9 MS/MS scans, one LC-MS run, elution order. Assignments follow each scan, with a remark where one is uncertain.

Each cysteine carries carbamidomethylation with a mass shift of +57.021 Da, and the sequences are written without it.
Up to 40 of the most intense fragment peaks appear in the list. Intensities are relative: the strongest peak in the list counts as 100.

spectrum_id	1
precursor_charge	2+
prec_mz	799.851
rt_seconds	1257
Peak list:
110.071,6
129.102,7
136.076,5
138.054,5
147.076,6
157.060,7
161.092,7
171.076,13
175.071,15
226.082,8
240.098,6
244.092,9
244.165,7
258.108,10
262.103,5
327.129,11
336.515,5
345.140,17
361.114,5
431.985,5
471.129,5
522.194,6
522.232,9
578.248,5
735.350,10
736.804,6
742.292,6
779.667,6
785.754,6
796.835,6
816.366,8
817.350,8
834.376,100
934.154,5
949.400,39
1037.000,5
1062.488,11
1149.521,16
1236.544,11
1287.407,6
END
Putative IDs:
1. SSSTSSLDPNTCNTK, probability 99%
Elemental formula: C61H103N19O29S | Calculated mass: 1597.6890 Da | Explained intensity: 65% | Taxon: Sparus aurata | Measured neutral mass: 1597.687 Da | Order not shown by the fragments: P9-T11, C12-K15
Explained peaks: y4 = 522.232, y7 +PNT = 834.376, y8 +D = 949.400, y9 +L = 1062.488, y10 +S = 1149.521, y11 +S = 1236.544, b2 +SS = 175.071, b3 +S = 262.103, y1-H2O = 129.102, y7-H2O = 816.366, y7-NH3 = 817.350, b2-H2O = 157.060, b3-H2O = 244.092, b4-H2O = 345.140, a2 = 147.076, internal DPN = 327.129

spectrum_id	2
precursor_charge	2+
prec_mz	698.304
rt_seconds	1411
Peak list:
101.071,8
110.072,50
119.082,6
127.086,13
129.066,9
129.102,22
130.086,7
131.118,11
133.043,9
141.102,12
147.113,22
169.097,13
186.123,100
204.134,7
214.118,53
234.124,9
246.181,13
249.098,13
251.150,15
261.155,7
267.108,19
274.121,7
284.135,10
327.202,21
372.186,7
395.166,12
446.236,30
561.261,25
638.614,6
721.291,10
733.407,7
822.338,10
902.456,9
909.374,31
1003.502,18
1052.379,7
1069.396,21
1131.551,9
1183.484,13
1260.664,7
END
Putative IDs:
1. NVLCSTCN[+0.9840]GQGGK, probability 99%
Elemental formula: C53H90N18O22S2 | Calculated mass: 1394.5918 Da | Explained intensity: 60% | Taxon: Sparus aurata | Measured neutral mass: 1394.593 Da | Order not shown by the fragments: N1-V2, G9-Q10
Explained peaks: y1 +K = 147.113, y2 +G = 204.134, y3 +G = 261.155, y5 +GQ = 446.236, y6 +N[+0.9840] = 561.261, y7 +C = 721.291, y8 +T = 822.338, y9 +S = 909.374, y10 +C = 1069.396, b2 +NV = 214.118, b3 +L = 327.202, y1-H2O = 129.102, y1-NH3 = 130.086, y4-NH3 = 372.186, y10-NH3 = 1052.379, a2 = 186.123, internal LC = 274.121, immonium Q = 101.071, immonium C(cam) = 133.043

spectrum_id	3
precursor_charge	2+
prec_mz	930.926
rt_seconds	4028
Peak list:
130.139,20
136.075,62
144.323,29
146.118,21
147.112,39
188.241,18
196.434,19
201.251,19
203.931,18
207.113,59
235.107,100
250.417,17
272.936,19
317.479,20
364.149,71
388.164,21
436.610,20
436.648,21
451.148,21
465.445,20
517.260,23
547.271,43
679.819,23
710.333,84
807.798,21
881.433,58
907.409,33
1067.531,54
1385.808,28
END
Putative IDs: none found
Measured neutral mass: 1859.837 Da

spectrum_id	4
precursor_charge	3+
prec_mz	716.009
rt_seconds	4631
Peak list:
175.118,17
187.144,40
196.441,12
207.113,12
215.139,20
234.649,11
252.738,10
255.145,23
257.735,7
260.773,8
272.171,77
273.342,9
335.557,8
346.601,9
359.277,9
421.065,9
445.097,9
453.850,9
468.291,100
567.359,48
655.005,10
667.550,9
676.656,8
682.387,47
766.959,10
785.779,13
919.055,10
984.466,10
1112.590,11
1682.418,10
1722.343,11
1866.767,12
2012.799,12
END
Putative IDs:
1. GEYGSRVGGGGGGGDSLDVPVPR with an M+1 precursor, probability 60%
2. something else, probability 40%
Measured neutral mass: 2145.005 Da (M+1 peak)
Explained peaks: y1 +R = 175.118, y2 +P = 272.171, y4 +PV = 468.291, y4 2+ = 234.649, y5 +V = 567.359, y6 +D = 682.387, y2-NH3 = 255.145

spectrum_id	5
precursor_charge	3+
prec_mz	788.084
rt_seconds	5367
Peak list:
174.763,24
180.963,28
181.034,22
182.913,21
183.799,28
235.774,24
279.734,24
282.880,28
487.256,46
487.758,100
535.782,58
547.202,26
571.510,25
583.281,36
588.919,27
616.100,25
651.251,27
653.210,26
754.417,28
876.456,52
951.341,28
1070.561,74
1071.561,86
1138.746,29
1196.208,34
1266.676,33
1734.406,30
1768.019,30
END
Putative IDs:
1. PTQQQPTLTTPVPPPAEYQLR, probability 90%
Elemental formula: C106H168N28O33 | Calculated mass: 2361.2329 Da | Explained intensity: 38% | Taxon: Sparus aurata | Measured neutral mass: 2361.230 Da | Order not shown by the fragments: P1-Q5, P6-T10, P11-V12, P15-R21
Explained peaks: y7 = 876.456, y8 2+ +P = 487.256, y9 +P = 1070.561, y9 2+ = 535.782, y11 +PV = 1266.676, b5 = 583.281, y9 isotope = 1071.561

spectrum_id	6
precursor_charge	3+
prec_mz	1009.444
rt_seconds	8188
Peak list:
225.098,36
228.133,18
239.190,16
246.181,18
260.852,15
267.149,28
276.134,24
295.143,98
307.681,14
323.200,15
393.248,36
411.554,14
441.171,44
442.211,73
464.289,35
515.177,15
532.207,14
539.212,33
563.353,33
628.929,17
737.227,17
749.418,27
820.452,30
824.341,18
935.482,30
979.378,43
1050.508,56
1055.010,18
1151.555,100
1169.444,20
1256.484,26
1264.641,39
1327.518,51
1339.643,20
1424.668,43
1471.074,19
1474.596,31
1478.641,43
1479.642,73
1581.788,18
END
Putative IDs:
1. SHSEPYYDYGGAFQCLTDDAGEVAFVK, probability 75%
2. something else, probability 25%
Measured neutral mass: 3025.310 Da
Explained peaks: y2 +VK = 246.181, y3 +F = 393.248, y4 +A = 464.289, y5 +V = 563.353, y7 +GE = 749.418, y8 +A = 820.452, y9 +D = 935.482, y10 +D = 1050.508, y11 +T = 1151.555, y12 +L = 1264.641, y13 +C = 1424.668, b2 +SH = 225.098, b4 +SE = 441.171, b8 = 979.378, b11 +YGG = 1256.484, b12 +A = 1327.518, b13 +F = 1474.596, internal FQ = 276.134, internal PYYD = 539.212

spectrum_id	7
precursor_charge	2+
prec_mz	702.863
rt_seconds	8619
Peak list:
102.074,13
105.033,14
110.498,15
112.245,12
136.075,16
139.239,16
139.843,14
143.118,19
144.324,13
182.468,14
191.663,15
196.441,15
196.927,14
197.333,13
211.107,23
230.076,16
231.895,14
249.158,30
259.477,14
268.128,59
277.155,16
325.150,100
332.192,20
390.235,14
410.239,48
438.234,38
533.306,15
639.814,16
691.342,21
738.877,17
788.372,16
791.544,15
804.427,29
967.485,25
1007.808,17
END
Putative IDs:
1. IN[-17.0265]GGIYLMIDNAK, probability 75%
2. something else, probability 25%
Measured neutral mass: 1403.711 Da
Explained peaks: y3 +NAK = 332.192, y6 +MID = 691.342, y7 +L = 804.427, y8 +Y = 967.485, b2 +IN[-17.0265] = 211.107, b3 +G = 268.128, b4 +G = 325.150, b5 +I = 438.234, a5 = 410.239, internal DN = 230.076, internal IY-CO = 249.158, internal IY = 277.155, internal IYL = 390.235, immonium Y = 136.075

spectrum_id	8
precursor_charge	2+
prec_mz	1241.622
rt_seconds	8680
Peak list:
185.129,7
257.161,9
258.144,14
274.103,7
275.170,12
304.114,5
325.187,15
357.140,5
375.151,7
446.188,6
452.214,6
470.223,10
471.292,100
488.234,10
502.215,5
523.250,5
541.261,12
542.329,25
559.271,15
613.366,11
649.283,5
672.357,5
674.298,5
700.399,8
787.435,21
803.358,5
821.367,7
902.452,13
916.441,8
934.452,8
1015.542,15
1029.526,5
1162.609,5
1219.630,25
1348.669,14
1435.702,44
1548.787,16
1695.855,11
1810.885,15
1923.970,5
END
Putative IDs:
1. IATSDALDFLSEGFLDSSAAPVQK, probability 75%
2. something else, probability 25%
Measured neutral mass: 2481.229 Da
Explained peaks: y2 +QK = 275.170, y4 +PV = 471.292, y5 +A = 542.329, y6 +A = 613.366, y7 +S = 700.399, y8 +S = 787.435, y9 +D = 902.452, y10 +L = 1015.542, y11 +F = 1162.609, y12 +G = 1219.630, y13 +E = 1348.669, y14 +S = 1435.702, y15 +L = 1548.787, y16 +F = 1695.855, y17 +D = 1810.885, y18 +L = 1923.970, b2 +IA = 185.129, b5 +TSD = 488.234, b6 +A = 559.271, b7 +L = 672.357, b9 +DF = 934.452, y2-H2O = 257.161, y2-NH3 = 258.144, b5-H2O = 470.223, b6-H2O = 541.261, b9-H2O = 916.441, b10-H2O = 1029.526, internal SDA = 274.103, internal TSD = 304.114, internal PVQ = 325.187, internal ATSD = 375.151

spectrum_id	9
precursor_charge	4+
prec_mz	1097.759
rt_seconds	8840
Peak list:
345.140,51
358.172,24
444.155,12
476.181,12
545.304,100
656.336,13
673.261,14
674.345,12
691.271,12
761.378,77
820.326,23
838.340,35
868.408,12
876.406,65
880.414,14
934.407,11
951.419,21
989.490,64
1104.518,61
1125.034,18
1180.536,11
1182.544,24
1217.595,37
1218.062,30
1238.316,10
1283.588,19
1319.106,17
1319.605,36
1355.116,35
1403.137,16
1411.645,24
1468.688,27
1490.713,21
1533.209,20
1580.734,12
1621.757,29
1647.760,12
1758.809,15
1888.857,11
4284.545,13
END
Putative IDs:
1. TQDMGSAFIQTQQLNAAM[+15.9949]ADTFLEHMCLLDIDSEPTTAR with an M+1 precursor, probability 90%
2. TQDMGSAFIQTQQLN[+0.9840]AAM[+15.9949]ADTFLEHMCLLDIDSEPTTAR, probability 5%
Elemental formula: C184H292N50O66S4 | Calculated mass: 4385.9913 Da | Explained intensity: 72% | Taxon: Sparus aurata | Measured neutral mass: 4387.007 Da (M+1 peak) | Order not shown by the fragments: T1-D3, G5-A7, Q10-T11, Q12-M18, T21-E24, C27-L28, P35-R39
Explained peaks (best match): y5 = 545.304, y6 +E = 674.345, y7 +S = 761.378, y8 +D = 876.406, y9 +I = 989.490, y10 +D = 1104.518, y11 +L = 1217.595, y13 +CL = 1490.713, y14 +M = 1621.757, y15 +H = 1758.809, y19 2+ = 1125.034, y20 2+ +D = 1182.544, y21 2+ +A = 1218.062, b3 +TQD = 345.140, b4 +M = 476.181, b7 +GSA = 691.271, b8 +F = 838.340, b9 +I = 951.419, b11 +QT = 1180.536, y6-H2O = 656.336, b7-H2O = 673.261, b8-H2O = 820.326, internal QTQ = 358.172

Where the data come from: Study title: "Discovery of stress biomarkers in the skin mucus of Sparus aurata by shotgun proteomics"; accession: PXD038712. The analysed material came from Sparus aurata. The sample: material: skin mucus; treatment: hypoxia. The proteins had been digested by trypsin. Instrument = Q Exactive.